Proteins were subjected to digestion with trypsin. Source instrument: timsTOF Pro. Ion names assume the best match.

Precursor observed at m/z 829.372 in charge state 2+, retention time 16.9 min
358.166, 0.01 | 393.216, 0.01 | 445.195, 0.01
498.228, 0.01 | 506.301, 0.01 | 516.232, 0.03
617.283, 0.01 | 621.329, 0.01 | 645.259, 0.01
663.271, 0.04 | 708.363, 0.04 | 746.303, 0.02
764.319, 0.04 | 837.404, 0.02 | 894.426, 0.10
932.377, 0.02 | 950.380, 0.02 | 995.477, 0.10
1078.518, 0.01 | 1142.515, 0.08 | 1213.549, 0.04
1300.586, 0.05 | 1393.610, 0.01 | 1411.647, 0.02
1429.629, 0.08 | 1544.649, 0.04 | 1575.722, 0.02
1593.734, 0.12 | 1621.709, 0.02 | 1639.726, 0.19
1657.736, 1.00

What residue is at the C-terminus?
Lysine [K].

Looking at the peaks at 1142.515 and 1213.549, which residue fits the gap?
For a gap of 71.034, the match is alanine (A), with residue mass 71.037.

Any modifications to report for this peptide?
Yes, this peptide carries oxidation on M6 and oxidation on M13.

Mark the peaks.
1657.736 = precursor, 894.426 = y8, 995.477 = y9, 1429.629 = y13, 1142.515 = y10, 1300.586 = y12, 663.271 = b6, 1213.549 = y11, 708.363 = y6, 764.319 = b7, 1544.649 = y14, 516.232 = b5, 837.404 = y7, 746.303 = b7-H2O, 950.380 = b9, 932.377 = b9-H2O, 621.329 = y5, 645.259 = b6-H2O, 358.166 = b3, 445.195 = b4, 393.216 = y3, 498.228 = b5-H2O, 506.301 = y4, 1078.518 = y10-CH4SO

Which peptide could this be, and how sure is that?
#1 LDESAM(ox)TGESDLM(ox)VK (0.99)

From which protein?
Calcium-transporting ATPase (AM587_10007130, A0A0W8DZR8), residues 205 to 219 (not unique: other genes encoding it, 2).

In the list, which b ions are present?
b3, b4, b5, b6, b7 and b9.

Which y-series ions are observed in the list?
y3, y4, y5, y6, y7, y8, y9, y10, y11, y12, y13 and y14.